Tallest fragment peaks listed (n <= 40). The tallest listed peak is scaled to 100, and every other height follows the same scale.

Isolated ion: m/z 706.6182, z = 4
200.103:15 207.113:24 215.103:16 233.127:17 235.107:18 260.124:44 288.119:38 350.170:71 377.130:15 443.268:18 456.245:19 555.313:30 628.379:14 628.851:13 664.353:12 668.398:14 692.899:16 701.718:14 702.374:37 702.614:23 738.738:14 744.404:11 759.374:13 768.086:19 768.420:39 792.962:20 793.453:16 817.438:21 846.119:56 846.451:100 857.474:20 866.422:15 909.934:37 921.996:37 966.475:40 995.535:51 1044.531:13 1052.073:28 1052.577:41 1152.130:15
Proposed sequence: TE(cam)SFAQLFEESLKEIETRPGSIVR
Reliability: low, 60%
Other contenders: (cam)-TESFAQLFEESLKEIETRPGSIVR (very low, 5%)
These differ only in where the modification sits.
Observed mass: 2822.444 Da
Annotation for the first candidate: 846.451 (y22 3+ iso1), 846.119 (y22 3+), 995.535 (y17 2+), 260.124 (a2), 1052.577 (y18 2+ iso1), 768.420 (y20 3+ iso1), 288.119 (b2), 921.996 (y16 2+), 1052.073 (y18 2+), 207.113 (int SF-CO), 857.474 (y15 2+), 792.962 (y14 2+), 768.086 (y20 3+), 443.268 (y8 2+), 235.107 (int SF), 692.899 (y12 2+), 200.103 (int AQ), 701.718 (y18 3+), 628.379 (y6), 628.851 (y11 2+), 744.404 (y19 3+)

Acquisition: Conditions of this sample: method: data-dependent acquisition. Protein digestion was performed with trypsin. The fragmentation method was HCD.